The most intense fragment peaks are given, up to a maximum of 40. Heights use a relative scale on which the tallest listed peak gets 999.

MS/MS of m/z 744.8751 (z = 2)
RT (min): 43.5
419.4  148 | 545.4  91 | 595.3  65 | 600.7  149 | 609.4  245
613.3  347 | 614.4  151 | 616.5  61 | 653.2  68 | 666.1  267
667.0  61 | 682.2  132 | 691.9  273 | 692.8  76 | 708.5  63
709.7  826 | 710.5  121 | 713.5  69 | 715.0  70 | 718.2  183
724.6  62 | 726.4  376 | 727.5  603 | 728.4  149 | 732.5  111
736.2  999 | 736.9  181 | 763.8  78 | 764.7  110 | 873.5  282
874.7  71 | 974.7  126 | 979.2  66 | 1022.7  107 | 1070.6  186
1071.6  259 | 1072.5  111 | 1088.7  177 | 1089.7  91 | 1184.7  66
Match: ASLENTFIH[Carbamidomethyl]NTGK
Conf.: fairly confident, 90%
Calculated mass: 1487.7369 Da
Share of listed intensity explained: 64%
Cleavages seen: 10 of 12
Observed mass: 1487.736 Da
Order not shown by the fragments: T11-K13
Peak labels: 736.2 prec-H2O(2+); 709.7 y12(2+); 726.4 y6; 613.3 y5; 873.5 y7; 666.1 y11(2+); 1071.6 y9-NH3; 609.4 y10(2+); 1070.6 b9; 1088.7 y9; 614.4 y5+i; 419.4 y4; 974.7 y8; 1072.5 y9-NH3+i; 1089.7 y9+i; 874.7 y7+i; 1184.7 b10; 595.3 y5-H2O; 708.5 y6-H2O; 616.5 b6

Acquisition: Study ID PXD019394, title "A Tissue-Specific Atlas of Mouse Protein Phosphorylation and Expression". The sample derives from Mus musculus. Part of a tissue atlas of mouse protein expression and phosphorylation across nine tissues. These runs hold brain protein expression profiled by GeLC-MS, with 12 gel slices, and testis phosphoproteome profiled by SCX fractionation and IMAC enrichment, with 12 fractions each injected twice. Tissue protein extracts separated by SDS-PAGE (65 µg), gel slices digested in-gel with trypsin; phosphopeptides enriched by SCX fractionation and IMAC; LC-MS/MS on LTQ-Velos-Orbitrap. The sample: run type: fraction series; material: brain; extract: whole proteome, in-gel tryptic digest; fraction: 1. Peptides were generated by digestion with trypsin. The data were collected using CID fragmentation. Fragment tolerance: 0.5 m/z.